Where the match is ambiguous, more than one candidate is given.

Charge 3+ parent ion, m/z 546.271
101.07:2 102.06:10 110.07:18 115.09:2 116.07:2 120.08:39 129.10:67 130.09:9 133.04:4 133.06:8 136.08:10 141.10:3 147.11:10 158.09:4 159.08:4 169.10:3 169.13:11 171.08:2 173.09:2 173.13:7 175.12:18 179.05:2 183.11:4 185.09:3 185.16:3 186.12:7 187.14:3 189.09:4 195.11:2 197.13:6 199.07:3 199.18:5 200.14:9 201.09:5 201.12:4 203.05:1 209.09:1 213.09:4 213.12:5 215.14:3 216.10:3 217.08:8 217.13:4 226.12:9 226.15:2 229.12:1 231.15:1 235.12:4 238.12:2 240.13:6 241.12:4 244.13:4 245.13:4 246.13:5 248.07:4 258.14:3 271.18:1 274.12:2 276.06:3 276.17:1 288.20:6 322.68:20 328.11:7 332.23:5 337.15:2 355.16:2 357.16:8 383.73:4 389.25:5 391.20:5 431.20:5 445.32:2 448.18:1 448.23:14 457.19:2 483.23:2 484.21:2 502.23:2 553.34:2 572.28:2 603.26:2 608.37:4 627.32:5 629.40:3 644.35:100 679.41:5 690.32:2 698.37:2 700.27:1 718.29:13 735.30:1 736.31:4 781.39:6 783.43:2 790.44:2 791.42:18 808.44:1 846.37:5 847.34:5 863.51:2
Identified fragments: 644.35 y5 | 120.08 immonium F | 322.68 y5(2+) | 791.42 y6 | 175.12 y1 | 448.23 y3 | 718.29 b6 | 169.13 int(PV-CO) | 102.06 immonium E | 217.08 int(ES) | 357.16 int(PVC(+57.02)) | 288.20 y2 | 197.13 int(PV) | 240.13 b2-H2O | 431.20 y3-NH3 | 391.20 int(DKF) | 846.37 b7 | 627.32 y5-NH3 | 246.13 int(C(+57.02)I-CO) | 241.12 b2-NH3 | 189.09 int(ES-CO) | 217.13 int(FP-CO) | 244.13 int(DK) | 133.04 immonium C(cam) | 158.09 y1-NH3 | 245.13 int(FP) | 258.14 b2 | 199.07 int(ES-H2O) | 603.26 b5 | 457.19 b4-NH3 | 173.09 b3(2+) | 274.12 int(C(+57.02)I) | 276.17 int(KF) | 271.18 y2-NH3
Candidate: KESEEDKFPVC(+57.02)IR [0.99]
Formula: C70H113N19O24S
Calculated mass: 1635.7927 Da
Matched intensity: 52%

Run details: Sample organism: Homo sapiens. Recorded for this sample: strain: SW480; material: cells; health: colon carcinoma; treatment: KP1339; extract: cytoplasmic fraction; method: Q Exactive shotgun proteomics. The digesting enzyme was trypsin. The technique used to fragment the peptides was HCD.